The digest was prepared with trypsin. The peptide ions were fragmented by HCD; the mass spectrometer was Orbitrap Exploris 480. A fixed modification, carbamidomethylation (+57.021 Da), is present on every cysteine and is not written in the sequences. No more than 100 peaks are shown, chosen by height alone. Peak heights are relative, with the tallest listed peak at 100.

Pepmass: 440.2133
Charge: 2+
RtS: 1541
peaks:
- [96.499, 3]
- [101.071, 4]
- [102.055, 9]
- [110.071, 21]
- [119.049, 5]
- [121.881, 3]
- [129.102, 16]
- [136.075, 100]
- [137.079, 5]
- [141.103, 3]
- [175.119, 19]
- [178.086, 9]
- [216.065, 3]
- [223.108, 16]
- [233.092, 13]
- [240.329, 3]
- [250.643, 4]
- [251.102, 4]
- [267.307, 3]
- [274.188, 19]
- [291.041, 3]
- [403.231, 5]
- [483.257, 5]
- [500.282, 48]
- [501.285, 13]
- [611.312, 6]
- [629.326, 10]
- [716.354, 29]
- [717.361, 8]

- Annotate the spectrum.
  136.08	Imm-Y
500.28	y4
716.35	y6
274.19	y2
175.12	y1
223.11	a2
233.09	b2-H2O
501.29	y4 isotope
629.33	y5
102.06	Imm-E
717.36	y6 isotope
611.31	y5-H2O
137.08	Imm-Y isotope
483.26	y4-NH3
403.23	y3
251.10	b2
250.64	y4 2+

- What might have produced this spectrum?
    YSEPEVR	near certain, 99%

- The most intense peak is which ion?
  m/z 136.075 represents Imm-Y, namely the immonium ion of tyrosine.

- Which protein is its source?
  3-isopropylmalate dehydrogenase (leuB, Q1LKH7), residues 162 to 168.

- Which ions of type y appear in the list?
  y1, y2, y3, y4, y5 and y6.

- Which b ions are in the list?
  b2.